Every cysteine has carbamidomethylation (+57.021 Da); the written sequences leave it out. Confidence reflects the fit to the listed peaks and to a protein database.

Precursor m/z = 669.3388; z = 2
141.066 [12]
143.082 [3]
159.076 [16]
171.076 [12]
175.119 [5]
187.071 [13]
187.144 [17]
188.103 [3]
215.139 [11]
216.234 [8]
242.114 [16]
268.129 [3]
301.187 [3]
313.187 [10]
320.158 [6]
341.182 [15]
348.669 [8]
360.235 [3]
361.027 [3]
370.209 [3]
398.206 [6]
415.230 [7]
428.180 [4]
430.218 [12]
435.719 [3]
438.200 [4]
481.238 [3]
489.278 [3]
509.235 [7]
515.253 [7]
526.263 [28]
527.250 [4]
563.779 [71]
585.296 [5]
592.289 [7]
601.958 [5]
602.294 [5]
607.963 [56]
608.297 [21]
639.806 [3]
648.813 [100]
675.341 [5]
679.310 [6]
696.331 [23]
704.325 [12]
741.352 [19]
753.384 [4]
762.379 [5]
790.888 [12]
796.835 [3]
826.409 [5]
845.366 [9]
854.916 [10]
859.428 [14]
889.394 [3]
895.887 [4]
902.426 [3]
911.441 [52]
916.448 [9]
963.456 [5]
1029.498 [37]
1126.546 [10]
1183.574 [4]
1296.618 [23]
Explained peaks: y5 at 585.296, b7 at 753.384, y6-NH3²⁺ at 320.158
Leading candidate: VAREPEAPPEDK, probability 0.50; anything else, probability 0.50

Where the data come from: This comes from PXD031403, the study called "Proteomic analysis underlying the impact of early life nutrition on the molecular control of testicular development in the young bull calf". Organism: Bos taurus. Conditions of this sample: material: testes parenchyma. Digested with trypsin. Measured on Q Exactive (HCD).